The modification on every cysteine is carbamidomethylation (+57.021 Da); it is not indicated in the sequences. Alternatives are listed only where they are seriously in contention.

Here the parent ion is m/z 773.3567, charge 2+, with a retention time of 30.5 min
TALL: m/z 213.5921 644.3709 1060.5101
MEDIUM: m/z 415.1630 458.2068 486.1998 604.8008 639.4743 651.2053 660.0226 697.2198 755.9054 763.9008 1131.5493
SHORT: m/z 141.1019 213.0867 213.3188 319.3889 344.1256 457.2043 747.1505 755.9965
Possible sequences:
1) APDMAPEEVDESKK (prob. 60%)
Identified fragments:
141.1019 → a2
344.1256 → int PDM
415.1630 → b4
458.2068 → a5
486.1998 → b5
1060.5101 → y9
1131.5493 → y10

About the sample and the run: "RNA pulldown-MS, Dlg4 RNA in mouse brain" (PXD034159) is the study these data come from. The sample was sourced from Mus musculus. Experimental condition: material: brain lysate; extract: RNA pulldown eluate (biotin elution). The digestion used trypsin. MS instrument: Q Exactive HF.